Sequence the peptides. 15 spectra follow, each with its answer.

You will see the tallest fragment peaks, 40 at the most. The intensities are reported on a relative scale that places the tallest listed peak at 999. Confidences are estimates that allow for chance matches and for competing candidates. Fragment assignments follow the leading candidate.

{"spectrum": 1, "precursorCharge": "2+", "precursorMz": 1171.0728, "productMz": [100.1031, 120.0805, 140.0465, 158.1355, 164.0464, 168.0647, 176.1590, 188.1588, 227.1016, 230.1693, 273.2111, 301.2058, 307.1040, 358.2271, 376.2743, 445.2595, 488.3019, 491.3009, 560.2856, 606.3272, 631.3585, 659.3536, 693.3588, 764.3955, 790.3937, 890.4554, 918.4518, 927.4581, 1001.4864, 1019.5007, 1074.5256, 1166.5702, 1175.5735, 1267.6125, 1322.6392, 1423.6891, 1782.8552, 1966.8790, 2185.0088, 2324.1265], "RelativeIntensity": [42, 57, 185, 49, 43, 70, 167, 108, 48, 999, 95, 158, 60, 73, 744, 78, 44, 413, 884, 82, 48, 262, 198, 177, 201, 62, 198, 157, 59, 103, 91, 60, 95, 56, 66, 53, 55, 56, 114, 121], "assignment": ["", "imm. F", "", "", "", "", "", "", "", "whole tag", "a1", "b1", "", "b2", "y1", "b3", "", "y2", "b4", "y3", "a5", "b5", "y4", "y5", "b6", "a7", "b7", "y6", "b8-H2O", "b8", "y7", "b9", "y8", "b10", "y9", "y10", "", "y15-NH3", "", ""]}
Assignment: [TMT6plex]-AGSDVMQTFTFYASDDK[TMT6plex]
Certainty: secure
Mods: a TMT 6/10/11-plex tag on the N-terminus and a TMT 6/10/11-plex tag on K17 | Order not fixed by the main ion series: none

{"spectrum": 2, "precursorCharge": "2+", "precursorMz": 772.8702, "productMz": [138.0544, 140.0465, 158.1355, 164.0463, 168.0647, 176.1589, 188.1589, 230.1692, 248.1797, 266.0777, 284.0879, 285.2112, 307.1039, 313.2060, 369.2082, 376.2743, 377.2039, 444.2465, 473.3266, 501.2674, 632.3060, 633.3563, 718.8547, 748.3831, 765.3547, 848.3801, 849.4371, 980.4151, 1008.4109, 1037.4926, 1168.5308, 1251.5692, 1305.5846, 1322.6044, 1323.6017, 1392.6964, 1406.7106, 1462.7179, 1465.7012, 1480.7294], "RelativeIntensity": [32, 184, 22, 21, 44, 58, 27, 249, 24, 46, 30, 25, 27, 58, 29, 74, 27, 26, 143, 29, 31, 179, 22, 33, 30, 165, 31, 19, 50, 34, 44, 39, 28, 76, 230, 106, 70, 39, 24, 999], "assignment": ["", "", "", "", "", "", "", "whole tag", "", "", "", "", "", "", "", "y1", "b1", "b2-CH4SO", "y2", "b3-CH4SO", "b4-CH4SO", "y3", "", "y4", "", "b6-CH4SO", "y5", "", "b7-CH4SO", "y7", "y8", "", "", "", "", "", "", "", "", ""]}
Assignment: [TMT6plex]-M[Oxidation]MGMTDC[Carbamidomethyl]PK[TMT6plex]
Certainty: secure
Mods: a TMT 6/10/11-plex tag on the N-terminus, oxidation on M1, carbamidomethylation on C7 and a TMT 6/10/11-plex tag on K9 | Order not fixed by the main ion series: G3-M4

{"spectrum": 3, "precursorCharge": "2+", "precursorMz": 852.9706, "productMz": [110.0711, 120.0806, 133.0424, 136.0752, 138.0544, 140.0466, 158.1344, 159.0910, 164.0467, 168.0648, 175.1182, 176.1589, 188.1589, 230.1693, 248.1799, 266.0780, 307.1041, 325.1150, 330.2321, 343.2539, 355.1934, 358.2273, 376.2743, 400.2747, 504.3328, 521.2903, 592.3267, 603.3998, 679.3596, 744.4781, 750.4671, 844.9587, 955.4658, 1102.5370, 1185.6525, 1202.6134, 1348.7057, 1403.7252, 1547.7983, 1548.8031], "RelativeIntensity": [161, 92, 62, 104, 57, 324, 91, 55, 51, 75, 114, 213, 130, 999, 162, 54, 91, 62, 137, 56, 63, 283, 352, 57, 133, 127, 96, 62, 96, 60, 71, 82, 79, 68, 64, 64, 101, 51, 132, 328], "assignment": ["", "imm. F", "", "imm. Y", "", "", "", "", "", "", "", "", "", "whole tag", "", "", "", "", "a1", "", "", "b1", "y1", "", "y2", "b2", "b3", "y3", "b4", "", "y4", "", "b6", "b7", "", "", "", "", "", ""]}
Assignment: [TMT6plex]-QYASFEFVQK[TMT6plex]
Certainty: secure
Mods: a TMT 6/10/11-plex tag on the N-terminus and a TMT 6/10/11-plex tag on K10 | Order not fixed by the main ion series: F5-E6

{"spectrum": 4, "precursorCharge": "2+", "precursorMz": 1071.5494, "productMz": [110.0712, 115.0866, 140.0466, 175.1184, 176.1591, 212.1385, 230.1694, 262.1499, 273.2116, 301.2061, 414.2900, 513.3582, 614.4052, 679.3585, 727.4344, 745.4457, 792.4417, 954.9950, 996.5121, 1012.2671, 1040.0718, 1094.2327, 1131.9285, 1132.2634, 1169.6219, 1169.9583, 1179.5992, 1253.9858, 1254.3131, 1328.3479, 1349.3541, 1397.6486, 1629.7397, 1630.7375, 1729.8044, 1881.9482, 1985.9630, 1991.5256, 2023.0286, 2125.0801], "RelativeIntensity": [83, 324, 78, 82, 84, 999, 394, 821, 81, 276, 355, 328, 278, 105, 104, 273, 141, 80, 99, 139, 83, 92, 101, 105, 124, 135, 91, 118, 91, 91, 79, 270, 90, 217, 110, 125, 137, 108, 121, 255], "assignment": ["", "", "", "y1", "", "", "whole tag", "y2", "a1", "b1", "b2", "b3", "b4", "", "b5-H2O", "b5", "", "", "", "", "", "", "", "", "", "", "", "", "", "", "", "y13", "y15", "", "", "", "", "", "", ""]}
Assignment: [TMT6plex]-ALVTMPSLSSSEYLGDSR
Certainty: probable
Mods: a TMT 6/10/11-plex tag on the N-terminus | Order not fixed by the main ion series: P6-D16

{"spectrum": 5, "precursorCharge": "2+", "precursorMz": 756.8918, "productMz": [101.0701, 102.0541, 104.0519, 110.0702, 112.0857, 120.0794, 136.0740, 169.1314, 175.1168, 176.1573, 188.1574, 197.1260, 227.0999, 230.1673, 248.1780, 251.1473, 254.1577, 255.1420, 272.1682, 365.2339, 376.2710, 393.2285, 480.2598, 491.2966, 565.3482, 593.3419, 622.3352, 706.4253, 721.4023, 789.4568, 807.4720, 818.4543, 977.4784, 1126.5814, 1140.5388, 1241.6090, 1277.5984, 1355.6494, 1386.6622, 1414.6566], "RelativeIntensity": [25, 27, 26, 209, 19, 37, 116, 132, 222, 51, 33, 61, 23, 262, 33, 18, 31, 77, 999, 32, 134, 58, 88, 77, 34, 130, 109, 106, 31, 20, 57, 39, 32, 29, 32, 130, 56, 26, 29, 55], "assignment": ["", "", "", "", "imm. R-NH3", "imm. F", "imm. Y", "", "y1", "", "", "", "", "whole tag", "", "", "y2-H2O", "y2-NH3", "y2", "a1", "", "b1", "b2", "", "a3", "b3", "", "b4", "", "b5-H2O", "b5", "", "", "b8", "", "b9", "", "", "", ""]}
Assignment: [TMT6plex]-YSLITFGDDPR
Certainty: secure
Mods: a TMT 6/10/11-plex tag on the N-terminus | Order not fixed by the main ion series: F6-D8

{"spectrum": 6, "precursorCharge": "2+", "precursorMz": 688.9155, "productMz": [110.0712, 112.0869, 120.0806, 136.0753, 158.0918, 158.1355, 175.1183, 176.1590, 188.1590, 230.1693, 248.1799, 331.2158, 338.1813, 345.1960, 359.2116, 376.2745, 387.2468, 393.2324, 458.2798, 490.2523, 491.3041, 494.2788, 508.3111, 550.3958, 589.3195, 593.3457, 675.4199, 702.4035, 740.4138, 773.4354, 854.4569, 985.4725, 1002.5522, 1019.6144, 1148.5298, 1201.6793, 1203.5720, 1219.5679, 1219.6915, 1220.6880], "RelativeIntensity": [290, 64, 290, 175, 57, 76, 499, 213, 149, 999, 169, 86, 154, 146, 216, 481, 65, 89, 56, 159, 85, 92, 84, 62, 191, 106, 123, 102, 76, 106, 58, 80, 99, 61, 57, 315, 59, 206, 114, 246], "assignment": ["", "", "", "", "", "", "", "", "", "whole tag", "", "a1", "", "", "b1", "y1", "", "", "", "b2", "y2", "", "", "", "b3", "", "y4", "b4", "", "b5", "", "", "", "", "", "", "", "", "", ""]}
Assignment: [TMT6plex]-EMVLAIDK[TMT6plex]
Certainty: secure
Mods: a TMT 6/10/11-plex tag on the N-terminus and a TMT 6/10/11-plex tag on K8 | Order not fixed by the main ion series: none

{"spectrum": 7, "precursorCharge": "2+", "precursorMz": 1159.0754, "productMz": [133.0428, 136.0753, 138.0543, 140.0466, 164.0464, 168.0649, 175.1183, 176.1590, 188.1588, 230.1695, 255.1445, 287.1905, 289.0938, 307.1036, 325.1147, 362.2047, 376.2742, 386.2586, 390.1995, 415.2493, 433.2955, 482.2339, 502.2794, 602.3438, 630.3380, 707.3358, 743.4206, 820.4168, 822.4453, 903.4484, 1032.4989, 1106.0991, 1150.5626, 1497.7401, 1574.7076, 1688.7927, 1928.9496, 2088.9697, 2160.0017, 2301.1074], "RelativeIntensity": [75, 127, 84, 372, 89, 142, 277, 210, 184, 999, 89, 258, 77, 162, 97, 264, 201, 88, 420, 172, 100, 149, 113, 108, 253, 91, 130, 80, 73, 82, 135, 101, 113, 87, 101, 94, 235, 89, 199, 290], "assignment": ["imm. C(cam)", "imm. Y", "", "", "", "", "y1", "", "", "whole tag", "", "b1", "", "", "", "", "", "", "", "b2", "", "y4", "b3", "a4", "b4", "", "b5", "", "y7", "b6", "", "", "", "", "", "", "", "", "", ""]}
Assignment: [TMT6plex]-GQSQLC[Carbamidomethyl]QFGC[Carbamidomethyl]VNLIGSYR picked at isotope +1
Certainty: probable
Mods: a TMT 6/10/11-plex tag on the N-terminus, carbamidomethylation on C6 and carbamidomethylation on C10 | Order not fixed by the main ion series: Q7-V11, N12-I14, G15-Y17

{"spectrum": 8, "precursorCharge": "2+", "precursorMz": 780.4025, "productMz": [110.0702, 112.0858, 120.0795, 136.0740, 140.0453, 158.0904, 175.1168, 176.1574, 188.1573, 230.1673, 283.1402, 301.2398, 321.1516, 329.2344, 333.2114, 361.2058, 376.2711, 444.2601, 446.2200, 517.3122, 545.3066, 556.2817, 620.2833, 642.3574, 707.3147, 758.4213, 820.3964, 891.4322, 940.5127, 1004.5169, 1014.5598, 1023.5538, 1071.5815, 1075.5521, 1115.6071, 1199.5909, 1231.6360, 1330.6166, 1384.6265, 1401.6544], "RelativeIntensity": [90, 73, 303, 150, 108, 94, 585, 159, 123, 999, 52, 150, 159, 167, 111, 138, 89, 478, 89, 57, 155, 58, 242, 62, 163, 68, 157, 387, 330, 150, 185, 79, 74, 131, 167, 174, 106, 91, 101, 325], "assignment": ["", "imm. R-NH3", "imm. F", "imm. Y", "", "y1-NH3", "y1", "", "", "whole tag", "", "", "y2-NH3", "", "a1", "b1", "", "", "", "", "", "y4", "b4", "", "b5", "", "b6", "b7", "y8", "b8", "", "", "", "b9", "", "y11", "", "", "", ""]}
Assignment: [TMT6plex]-MGSDSIAIAFYR
Certainty: secure
Mods: a TMT 6/10/11-plex tag on the N-terminus | Order not fixed by the main ion series: G2-D4, F10-Y11

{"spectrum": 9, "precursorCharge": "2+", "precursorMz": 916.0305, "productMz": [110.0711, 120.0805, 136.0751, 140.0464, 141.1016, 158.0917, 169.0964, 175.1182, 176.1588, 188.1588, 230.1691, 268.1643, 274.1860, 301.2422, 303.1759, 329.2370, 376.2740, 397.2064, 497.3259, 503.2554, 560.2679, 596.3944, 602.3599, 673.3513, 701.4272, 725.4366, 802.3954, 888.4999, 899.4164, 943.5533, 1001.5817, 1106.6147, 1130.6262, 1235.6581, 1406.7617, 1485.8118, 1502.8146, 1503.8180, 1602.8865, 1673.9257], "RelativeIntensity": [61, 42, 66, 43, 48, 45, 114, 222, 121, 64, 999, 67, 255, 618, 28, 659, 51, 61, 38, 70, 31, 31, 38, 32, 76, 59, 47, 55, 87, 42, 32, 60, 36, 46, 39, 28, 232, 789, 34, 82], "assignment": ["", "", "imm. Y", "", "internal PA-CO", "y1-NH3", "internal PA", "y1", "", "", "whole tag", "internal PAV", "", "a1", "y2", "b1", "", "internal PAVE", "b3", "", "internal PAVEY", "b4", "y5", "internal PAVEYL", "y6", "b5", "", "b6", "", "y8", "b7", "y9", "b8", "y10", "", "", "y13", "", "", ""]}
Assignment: [TMT6plex]-VPAVEYLEVSVIQR
Certainty: secure
Mods: a TMT 6/10/11-plex tag on the N-terminus | Order not fixed by the main ion series: P2-A3, S10-I12

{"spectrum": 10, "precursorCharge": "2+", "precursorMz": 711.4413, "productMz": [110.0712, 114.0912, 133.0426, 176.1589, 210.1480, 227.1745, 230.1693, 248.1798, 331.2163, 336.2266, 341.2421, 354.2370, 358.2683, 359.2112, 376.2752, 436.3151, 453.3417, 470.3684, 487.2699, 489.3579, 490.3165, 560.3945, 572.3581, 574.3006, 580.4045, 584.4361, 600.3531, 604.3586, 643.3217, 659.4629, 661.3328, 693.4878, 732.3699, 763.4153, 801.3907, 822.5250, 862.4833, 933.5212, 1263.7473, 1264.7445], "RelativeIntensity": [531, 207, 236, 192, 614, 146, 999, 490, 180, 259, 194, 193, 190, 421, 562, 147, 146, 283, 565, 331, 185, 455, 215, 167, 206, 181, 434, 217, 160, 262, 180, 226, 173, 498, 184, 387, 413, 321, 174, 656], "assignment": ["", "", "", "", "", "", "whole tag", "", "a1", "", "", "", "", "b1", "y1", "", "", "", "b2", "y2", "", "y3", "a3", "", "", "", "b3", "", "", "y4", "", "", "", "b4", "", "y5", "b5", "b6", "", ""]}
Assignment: [TMT6plex]-EQIYVALK[TMT6plex]
Certainty: secure
Mods: a TMT 6/10/11-plex tag on the N-terminus and a TMT 6/10/11-plex tag on K8 | Order not fixed by the main ion series: none

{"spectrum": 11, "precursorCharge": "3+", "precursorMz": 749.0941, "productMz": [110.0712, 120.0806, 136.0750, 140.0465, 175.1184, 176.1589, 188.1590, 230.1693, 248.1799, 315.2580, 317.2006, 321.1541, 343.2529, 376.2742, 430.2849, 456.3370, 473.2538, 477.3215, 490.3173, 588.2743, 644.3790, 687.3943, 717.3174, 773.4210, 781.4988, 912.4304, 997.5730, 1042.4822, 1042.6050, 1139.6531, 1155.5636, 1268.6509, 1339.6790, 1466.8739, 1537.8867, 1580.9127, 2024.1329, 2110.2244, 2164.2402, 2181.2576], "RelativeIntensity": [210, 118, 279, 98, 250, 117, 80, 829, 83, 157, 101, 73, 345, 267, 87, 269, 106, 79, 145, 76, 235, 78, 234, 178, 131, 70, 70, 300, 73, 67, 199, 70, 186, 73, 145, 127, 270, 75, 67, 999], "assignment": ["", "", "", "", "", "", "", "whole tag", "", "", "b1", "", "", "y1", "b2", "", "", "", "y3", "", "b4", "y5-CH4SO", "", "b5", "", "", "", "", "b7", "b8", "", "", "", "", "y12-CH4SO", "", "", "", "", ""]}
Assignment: [TMT6plex]-SLVDELRPEIINM[Oxidation]GGK[TMT6plex]
Certainty: secure
Mods: a TMT 6/10/11-plex tag on the N-terminus, oxidation on M13 and a TMT 6/10/11-plex tag on K16 | Order not fixed by the main ion series: V3-D4, L6-R7, E9-M13

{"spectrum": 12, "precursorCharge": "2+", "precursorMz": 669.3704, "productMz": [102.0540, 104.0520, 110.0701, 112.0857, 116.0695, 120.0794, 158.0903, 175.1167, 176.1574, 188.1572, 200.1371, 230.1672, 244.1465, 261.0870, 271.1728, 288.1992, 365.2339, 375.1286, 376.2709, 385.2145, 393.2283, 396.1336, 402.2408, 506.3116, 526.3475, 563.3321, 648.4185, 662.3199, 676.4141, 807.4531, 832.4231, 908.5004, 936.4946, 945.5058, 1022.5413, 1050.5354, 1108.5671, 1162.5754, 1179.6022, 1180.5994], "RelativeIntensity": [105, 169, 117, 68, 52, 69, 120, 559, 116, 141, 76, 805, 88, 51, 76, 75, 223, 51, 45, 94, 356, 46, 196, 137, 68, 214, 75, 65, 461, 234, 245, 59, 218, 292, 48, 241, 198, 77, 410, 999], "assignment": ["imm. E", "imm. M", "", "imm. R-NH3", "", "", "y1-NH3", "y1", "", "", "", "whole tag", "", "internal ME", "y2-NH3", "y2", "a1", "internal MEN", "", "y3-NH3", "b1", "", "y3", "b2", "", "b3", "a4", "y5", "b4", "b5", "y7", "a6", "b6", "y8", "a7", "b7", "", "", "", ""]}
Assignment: [TMT6plex]-YLGLMENIR
Certainty: secure
Mods: a TMT 6/10/11-plex tag on the N-terminus | Order not fixed by the main ion series: none

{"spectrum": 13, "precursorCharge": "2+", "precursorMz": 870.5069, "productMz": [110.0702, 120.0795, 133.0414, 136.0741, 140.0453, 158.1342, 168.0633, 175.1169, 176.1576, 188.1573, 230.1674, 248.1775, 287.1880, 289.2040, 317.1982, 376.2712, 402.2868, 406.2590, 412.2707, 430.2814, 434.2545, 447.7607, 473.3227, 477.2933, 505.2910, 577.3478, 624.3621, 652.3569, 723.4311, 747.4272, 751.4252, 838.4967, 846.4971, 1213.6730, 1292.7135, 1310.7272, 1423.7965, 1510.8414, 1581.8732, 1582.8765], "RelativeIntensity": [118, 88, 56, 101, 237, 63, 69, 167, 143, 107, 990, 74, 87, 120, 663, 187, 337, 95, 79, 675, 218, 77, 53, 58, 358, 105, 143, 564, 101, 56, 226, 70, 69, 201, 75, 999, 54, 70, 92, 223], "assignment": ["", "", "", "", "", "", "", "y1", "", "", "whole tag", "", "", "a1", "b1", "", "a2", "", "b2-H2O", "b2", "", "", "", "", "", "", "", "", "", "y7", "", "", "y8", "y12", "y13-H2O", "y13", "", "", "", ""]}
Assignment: [TMT6plex]-SLPPGNVVISLSATR
Certainty: probable
Mods: a TMT 6/10/11-plex tag on the N-terminus | Order not fixed by the main ion series: P4-V7, I9-T14

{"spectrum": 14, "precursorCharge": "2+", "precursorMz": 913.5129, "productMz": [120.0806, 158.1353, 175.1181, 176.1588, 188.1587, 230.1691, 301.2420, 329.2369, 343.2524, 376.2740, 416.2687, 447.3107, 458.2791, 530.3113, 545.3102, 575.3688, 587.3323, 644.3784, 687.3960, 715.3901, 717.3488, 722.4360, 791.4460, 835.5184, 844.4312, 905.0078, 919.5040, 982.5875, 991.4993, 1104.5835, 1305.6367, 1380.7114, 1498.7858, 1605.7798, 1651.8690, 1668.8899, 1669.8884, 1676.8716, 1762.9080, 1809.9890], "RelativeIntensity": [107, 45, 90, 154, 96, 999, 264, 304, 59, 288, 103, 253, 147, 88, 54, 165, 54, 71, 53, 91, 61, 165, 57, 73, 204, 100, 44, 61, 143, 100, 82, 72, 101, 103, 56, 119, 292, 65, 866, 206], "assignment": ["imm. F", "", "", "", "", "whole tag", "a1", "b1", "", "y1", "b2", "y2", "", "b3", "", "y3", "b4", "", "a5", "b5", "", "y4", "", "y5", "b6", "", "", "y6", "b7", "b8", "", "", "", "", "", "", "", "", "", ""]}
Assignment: [TMT6plex]-VSNGQEFLFQAK[TMT6plex]
Certainty: secure
Mods: a TMT 6/10/11-plex tag on the N-terminus and a TMT 6/10/11-plex tag on K12 | Order not fixed by the main ion series: none

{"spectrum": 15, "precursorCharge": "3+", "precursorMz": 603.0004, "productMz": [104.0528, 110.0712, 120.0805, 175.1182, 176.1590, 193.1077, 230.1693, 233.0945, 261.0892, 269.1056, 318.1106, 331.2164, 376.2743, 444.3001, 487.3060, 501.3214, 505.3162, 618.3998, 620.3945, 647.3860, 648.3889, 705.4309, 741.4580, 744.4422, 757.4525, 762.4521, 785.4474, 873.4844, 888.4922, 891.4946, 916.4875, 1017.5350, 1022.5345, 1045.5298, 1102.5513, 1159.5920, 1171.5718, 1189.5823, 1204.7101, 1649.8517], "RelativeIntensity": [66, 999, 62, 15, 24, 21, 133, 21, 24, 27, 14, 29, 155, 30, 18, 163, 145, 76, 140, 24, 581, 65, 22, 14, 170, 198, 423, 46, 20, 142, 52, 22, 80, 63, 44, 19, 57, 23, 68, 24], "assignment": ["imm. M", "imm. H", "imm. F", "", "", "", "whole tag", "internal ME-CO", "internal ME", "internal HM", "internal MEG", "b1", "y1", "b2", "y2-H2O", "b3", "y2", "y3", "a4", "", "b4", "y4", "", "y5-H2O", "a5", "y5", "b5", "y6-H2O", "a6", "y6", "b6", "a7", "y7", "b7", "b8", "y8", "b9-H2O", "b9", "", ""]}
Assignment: [TMT6plex]-TIGFHMEGSLEK[TMT6plex]
Certainty: secure
Mods: a TMT 6/10/11-plex tag on the N-terminus and a TMT 6/10/11-plex tag on K12 | Order not fixed by the main ion series: none

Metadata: Sample organism: Nematostella vectensis. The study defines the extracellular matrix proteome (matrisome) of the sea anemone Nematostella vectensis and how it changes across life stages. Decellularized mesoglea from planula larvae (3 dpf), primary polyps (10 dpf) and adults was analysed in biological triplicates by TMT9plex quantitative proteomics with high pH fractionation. Peptides were generated by digestion with trypsin. Recorded on Q Exactive.